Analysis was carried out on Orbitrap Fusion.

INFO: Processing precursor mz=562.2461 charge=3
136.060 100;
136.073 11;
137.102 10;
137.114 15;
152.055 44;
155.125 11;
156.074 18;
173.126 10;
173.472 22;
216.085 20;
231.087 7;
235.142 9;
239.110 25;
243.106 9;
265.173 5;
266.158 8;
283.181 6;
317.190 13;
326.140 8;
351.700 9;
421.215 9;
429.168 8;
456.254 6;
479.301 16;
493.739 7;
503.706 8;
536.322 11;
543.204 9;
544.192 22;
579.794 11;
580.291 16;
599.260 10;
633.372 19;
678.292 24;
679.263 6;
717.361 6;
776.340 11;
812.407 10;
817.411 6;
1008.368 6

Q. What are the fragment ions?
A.
- y1, 155.125
- y2, 283.181
- y4, 479.301
- y5, 536.322
- y6, 633.372
- y6 2+, 317.190
- b2, 239.110
- b3, 326.140
- y1-H2O, 137.114
- y2-H2O, 265.173
- y2-NH3, 266.158
- y7-H3PO4 2+, 351.700
- y8-H3PO4, 817.411
- b4-H2O, 421.215

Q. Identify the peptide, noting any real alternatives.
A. THSLC(cam)NGDS(ph)PGPVQK(+8) [99%]

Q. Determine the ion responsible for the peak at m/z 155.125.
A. That's y1 at m/z 155.125, in other words the last residue (K), charge 1+.